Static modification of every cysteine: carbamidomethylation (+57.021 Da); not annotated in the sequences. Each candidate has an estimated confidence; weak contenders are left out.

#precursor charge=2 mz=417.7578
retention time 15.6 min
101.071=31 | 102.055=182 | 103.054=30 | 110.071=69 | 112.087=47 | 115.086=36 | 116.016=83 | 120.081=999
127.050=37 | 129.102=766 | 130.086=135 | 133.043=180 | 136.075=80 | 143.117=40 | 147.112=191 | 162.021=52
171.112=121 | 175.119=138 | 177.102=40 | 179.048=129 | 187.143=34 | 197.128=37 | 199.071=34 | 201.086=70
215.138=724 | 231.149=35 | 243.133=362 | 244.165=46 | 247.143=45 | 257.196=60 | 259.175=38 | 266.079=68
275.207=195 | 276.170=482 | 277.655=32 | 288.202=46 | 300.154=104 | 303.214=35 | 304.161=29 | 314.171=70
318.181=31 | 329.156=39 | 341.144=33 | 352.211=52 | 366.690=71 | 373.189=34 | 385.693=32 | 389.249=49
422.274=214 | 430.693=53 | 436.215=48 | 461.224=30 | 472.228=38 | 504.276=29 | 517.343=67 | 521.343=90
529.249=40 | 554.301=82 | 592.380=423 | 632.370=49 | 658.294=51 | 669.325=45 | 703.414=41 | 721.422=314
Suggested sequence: IEAVFKK
Estimated probability: 0.99
Also possible: none
Explained intensity: 72%
Backbone bonds with an ion: 6 of 6
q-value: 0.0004
Source protein: creatine kinase (ckm1, B5DGN9)
Residues: 259-265
Taxon: Salmo salar
Neutral mass: 833.501 Da
Order not shown by the fragments: none
Labelled peaks: 102.055 is imm(E), 120.081 is imm(F), 129.102 is y1-H2O, 130.086 is y1-NH3, 143.117 is int(AV-CO), 147.112 is y1, 171.112 is int(AV), 201.086 is int(EA), 215.138 is a2, 243.133 is b2, 247.143 is int(VF), 257.196 is y2-H2O, 275.207 is y2, 276.170 is int(FK), 300.154 is int(EAV), 314.171 is b3, 318.181 is int(AVF), 352.211 is y6-H2O++, 422.274 is y3, 521.343 is y4, 592.380 is y5, 703.414 is y6-H2O, 721.422 is y6

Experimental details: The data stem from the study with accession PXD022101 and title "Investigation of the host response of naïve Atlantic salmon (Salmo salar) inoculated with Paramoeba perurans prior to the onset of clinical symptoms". The sample was taken from Salmo salar. Experimental condition: material: blood serum. The proteins had been digested by trypsin. Fragmentation was carried out by HCD, with Q Exactive as the instrument.